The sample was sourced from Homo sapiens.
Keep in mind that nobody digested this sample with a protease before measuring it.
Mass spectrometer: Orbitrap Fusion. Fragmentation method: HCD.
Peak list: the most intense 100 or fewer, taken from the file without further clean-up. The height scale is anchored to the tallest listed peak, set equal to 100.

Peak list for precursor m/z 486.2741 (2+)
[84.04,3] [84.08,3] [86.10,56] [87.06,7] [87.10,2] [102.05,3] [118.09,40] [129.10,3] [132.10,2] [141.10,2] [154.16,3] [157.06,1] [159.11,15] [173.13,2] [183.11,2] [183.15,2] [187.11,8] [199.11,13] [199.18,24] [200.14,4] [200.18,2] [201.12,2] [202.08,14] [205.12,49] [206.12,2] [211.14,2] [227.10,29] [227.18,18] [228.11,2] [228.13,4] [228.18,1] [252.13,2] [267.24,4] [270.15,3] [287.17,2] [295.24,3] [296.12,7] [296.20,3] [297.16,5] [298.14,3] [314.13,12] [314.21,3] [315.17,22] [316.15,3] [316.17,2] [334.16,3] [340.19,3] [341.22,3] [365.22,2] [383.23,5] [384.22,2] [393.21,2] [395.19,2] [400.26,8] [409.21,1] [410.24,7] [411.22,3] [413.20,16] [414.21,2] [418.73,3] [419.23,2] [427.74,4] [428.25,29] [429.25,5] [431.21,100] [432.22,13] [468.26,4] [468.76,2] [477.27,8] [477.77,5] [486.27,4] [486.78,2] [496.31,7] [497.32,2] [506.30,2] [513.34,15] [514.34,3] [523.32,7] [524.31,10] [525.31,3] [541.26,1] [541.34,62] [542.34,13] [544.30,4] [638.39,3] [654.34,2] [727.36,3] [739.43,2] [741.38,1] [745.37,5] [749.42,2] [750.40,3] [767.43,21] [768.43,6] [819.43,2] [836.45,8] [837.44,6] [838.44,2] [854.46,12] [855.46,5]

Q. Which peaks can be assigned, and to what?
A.
m/z 118.09: y1 +V
m/z 205.12: y2 +S
m/z 334.16: y3 +E
m/z 431.21: y4 +P
m/z 544.30: y5 +L
m/z 745.37: y7 +SN
m/z 227.18: b2 +IL
m/z 314.21: b3 +S
m/z 428.25: b4 +N
m/z 541.34: b5 +L
m/z 638.39: b6 +P
m/z 767.43: b7 +E
m/z 854.46: b8 +S
m/z 187.11: y2-H2O
m/z 316.15: y3-H2O
m/z 413.20: y4-H2O
m/z 727.36: y7-H2O
m/z 296.20: b3-H2O
m/z 410.24: b4-H2O
m/z 411.22: b4-NH3
m/z 523.32: b5-H2O
m/z 524.31: b5-NH3
m/z 749.42: b7-H2O
m/z 750.40: b7-NH3
m/z 836.45: b8-H2O
m/z 837.44: b8-NH3
m/z 199.18: a2
m/z 400.26: a4
m/z 513.34: a5
m/z 739.43: a7
m/z 477.27: p-H2O 2+
m/z 486.27: p 2+
m/z 173.13: internal LS-CO
m/z 183.11: internal LS-H2O
m/z 183.15: internal LP-CO
m/z 199.11: internal PE-CO
m/z 200.14: internal NL-CO
m/z 201.12: internal LS
m/z 202.08: internal SN
m/z 211.14: internal LP
m/z 227.10: internal PE
m/z 228.13: internal NL
m/z 296.12: internal PES-H2O
m/z 297.16: internal LSN-H2O
m/z 314.13: internal PES
m/z 315.17: internal LSN
m/z 340.19: internal LPE
m/z 84.04: imm(E-H2O)
m/z 86.10: imm(L/I)
m/z 87.06: imm(N)
m/z 102.05: imm(E)
m/z 87.10: imm(L/I) iso1
m/z 200.18: a2 iso1
m/z 206.12: y2 iso1
m/z 228.11: internal PE iso1
m/z 228.18: b2 iso1
m/z 316.17: internal LSN iso1
m/z 414.21: y4-H2O iso1
m/z 429.25: b4 iso1
m/z 432.22: y4 iso1
m/z 477.77: p-H2O 2+ iso1
m/z 486.78: p 2+ iso1
m/z 514.34: a5 iso1
m/z 525.31: b5-NH3 iso1
m/z 542.34: b5 iso1
m/z 768.43: b7 iso1
m/z 855.46: b8 iso1

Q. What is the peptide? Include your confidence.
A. ILSNLPESV
Confidence in the match: 99%

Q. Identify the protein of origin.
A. Histone-lysine N-methyltransferase 2A (KMT2A, Q03164), residues 1609 to 1617.

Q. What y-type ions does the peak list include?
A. y1, y2, y3, y4, y5 and y7.